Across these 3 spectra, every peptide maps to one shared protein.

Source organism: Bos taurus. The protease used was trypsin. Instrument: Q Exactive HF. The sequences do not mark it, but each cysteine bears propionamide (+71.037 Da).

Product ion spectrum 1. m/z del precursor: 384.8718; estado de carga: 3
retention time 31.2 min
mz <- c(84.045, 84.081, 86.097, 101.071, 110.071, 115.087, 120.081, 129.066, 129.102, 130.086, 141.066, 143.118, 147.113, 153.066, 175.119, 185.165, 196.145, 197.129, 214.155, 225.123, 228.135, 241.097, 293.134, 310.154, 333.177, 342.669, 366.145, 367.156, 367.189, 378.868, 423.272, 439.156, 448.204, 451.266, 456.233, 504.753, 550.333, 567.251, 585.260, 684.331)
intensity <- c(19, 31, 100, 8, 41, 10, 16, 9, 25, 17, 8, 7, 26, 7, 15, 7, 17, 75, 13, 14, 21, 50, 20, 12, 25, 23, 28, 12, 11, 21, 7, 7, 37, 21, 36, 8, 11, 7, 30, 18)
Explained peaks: imm(E-H2O) at 84.05; imm(K-NH3) at 84.08; imm(L/I) at 86.10; a1 at 101.07; imm(H) at 110.07; y1-H2O at 129.10; y1-NH3 at 130.09; y1 at 147.11; a2 at 214.16; b2-NH3 at 225.12; int LGG at 228.14; y5^2 at 293.13; y3 at 333.18; y6^2 at 342.67; precursor-H2O^3 at 378.87; int HDGE at 439.16; y4 at 448.20; b5-H2O at 451.27; y9^2 at 456.23; b6-H2O at 550.33; y5-H2O at 567.25; y5 at 585.26; y6 at 684.33
Candidate: QLGGIVHDGEK
Estimated probability: 0.99
Other possibilities: none found

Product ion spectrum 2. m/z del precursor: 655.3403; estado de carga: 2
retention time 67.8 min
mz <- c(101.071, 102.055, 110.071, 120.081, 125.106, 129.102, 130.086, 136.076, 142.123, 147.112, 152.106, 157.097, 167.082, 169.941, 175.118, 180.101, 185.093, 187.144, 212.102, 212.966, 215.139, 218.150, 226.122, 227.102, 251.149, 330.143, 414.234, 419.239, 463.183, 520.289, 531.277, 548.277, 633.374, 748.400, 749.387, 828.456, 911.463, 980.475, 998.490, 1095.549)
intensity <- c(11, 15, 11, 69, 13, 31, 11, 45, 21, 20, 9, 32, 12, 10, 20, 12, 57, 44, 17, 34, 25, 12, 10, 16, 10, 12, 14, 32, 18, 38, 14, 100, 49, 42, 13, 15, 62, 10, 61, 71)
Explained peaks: imm(F) at 120.08; imm(Y) at 136.08; int PS-CO at 157.10; int PS-H2O at 167.08; y1 at 175.12; int PS at 185.09; a2 at 187.14; b2 at 215.14; y3 at 419.24; int PSYD at 463.18; y4 at 520.29; y9^2 at 548.28; y5 at 633.37; y6 at 748.40; y7 at 911.46; y8-H2O at 980.48; y8 at 998.49; y9 at 1095.55
Candidate: LTPSYDLTPFR
Estimated probability: 0.99
Other possibilities: none found

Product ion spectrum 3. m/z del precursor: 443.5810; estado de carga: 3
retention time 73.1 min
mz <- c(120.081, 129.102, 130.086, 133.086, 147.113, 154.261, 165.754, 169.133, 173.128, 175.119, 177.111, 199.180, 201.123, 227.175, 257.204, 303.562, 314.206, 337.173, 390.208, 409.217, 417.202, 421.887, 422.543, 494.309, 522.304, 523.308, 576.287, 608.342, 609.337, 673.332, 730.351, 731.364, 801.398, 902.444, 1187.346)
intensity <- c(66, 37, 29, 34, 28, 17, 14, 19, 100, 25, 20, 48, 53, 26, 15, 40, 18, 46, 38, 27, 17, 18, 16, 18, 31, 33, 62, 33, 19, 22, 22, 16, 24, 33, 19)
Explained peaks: a2 at 173.13; y1 at 175.12; int LI-CO at 199.18; b2 at 201.12; int LI at 227.18; b3 at 314.21; y5^2 at 337.17; y3 at 390.21; y4 at 576.29; y5 at 673.33; y7 at 801.40; y8 at 902.44
Candidate: SLIITAGPWTNR
Estimated probability: 0.99
Other possibilities: none found

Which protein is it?
Peroxisomal sarcosine oxidase (PIPOX, Q29RU9).

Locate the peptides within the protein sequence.
QLGGIVHDGEK (164-174), SLIITAGPWTNR (197-208), LTPSYDLTPFR (370-380).

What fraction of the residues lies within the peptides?
34 of its 392 residues (9%).